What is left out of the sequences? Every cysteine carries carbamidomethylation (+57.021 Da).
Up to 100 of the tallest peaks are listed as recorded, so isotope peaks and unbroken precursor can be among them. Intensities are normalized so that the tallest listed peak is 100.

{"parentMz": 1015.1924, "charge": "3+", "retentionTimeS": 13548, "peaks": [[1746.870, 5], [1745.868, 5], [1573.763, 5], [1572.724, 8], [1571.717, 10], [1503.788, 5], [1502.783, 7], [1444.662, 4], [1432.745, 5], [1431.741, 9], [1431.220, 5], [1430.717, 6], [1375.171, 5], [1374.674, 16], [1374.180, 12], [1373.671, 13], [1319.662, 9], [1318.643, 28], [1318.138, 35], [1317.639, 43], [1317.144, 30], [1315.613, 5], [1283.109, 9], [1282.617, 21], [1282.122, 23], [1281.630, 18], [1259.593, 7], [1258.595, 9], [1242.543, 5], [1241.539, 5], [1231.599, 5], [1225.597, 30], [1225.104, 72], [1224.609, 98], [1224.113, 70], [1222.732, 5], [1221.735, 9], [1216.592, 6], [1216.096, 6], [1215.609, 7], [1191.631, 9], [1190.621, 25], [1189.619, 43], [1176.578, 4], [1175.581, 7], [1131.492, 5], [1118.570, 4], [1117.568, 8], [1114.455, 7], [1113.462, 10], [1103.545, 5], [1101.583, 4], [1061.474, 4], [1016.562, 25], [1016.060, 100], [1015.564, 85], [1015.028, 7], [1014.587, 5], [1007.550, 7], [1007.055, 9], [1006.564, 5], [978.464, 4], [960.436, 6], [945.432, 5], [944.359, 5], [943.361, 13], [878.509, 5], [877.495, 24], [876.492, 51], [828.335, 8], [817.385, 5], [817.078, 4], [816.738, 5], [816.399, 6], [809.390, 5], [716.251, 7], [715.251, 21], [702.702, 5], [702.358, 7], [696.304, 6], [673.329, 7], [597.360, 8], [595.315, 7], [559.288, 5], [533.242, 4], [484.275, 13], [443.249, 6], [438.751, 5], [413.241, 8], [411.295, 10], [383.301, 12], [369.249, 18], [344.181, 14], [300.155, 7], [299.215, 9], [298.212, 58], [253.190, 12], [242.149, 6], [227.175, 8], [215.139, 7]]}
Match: IALIADPGSFEALNEALEPTDPLTFKDR 99%
Modifications: none; Formula: C137H215N33O45; Matched intensity: 60%; Order taken from the database: I1-L3, G8-S9, F10-L13, N14-E15, L17-E18, P19-D21, P22-R28
Peak assignments: 876.492 is y7+, 438.751 is y7++, 1189.619 is y10+, 595.315 is y10++, 1431.741 is y12+, 1502.783 is y13+, 1745.868 is y15+, 1103.545 is y19++, 1175.581 is y21++, 1224.113 is y22++, 1281.630 is y23++, 1317.144 is y24++, 1373.671 is y25++, 298.212 is b3+, 411.295 is b4+, 597.360 is b6+, 1215.609 is y22-NH3++, 383.301 is a4+, 215.139 is internal-LT, 227.175 is internal-LI, 300.155 is internal-IAD, 369.249 is internal-ALIA, 413.241 is internal-LIAD, 299.215 is b3+ 13C, 877.495 is y7+ 13C, 1190.621 is y10+ 13C, 1191.631 is y10+ 13C2, 1224.609 is y22++ 13C, 1225.104 is y22++ 13C2, 1225.597 is y22++ 13C3, 1282.122 is y23++ 13C, 1282.617 is y23++ 13C2, 1283.109 is y23++ 13C3, 1317.639 is y24++ 13C, 1318.138 is y24++ 13C2, 1318.643 is y24++ 13C3, 1374.180 is y25++ 13C, 1374.674 is y25++ 13C2, 1375.171 is y25++ 13C3, 1432.745 is y12+ 13C, 1503.788 is y13+ 13C, 1746.870 is y15+ 13C

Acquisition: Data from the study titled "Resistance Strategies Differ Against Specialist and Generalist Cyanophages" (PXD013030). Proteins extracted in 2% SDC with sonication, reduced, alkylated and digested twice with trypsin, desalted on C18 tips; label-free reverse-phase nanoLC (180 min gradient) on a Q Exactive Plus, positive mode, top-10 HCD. Digestion of the proteins employed trypsin. Fragmentation | HCD.